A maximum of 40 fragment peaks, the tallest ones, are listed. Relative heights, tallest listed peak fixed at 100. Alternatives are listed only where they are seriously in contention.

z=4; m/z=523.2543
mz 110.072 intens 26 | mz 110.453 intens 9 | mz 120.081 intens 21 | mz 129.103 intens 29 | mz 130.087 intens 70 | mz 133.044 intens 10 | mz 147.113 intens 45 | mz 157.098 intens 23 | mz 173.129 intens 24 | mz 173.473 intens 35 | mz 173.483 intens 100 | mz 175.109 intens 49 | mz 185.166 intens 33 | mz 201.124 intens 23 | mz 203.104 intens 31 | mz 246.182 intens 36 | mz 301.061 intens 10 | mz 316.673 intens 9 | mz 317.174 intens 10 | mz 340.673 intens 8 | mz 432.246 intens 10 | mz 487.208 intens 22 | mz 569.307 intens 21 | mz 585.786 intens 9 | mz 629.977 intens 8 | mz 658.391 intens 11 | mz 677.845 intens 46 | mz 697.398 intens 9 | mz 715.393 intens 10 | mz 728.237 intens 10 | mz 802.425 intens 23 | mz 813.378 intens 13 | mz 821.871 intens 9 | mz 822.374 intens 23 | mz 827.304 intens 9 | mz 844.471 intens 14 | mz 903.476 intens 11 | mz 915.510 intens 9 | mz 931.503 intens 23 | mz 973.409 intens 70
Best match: TTNFRPSISIC(+57.02)DEHGEVK
Assignment confidence: 0.90
Calculated monoisotopic mass: 2088.9899 Da
Bonds covered: 7 of 17
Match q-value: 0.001
Protein match: DNA-directed RNA polymerase subunit beta' (rpoC, Q727C6)
Organism: Nitratidesulfovibrio vulgaris
Neutral mass: 2088.988 Da
Residues whose order the peaks leave open: N3-I10, D12-E13, G15-E16
Labelled peaks:
147.113  y(1)
246.182  y(2)
432.246  y(4)
569.307  y(5)
813.378  y(7)
973.409  y(8)
487.208  y(8)++
629.977  y(16)+++
203.104  b(2)
129.103  y(1)-H2O
130.087  y(1)-NH3
340.673  y(6)-H2O++
175.109  a(2)
173.129  internal-SI-CO
201.124  internal-SI
110.072  immonium H
120.081  immonium F
133.044  immonium C(cam)

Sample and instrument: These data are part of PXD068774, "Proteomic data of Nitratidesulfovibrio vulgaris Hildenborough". The sample comes from Nitratidesulfovibrio vulgaris str. Hildenborough. Experimental condition: strain: Hildenborough DSM 644; material: whole cell pellet; treatment: no sulfamethoxazole; dose: 0 µM; medium: hydrogen, acetate, sulfate; time: day 31, late stationary phase; extract: tryptic digest of crude extract. Digestion protease: trypsin. Measured on Orbitrap Fusion (HCD).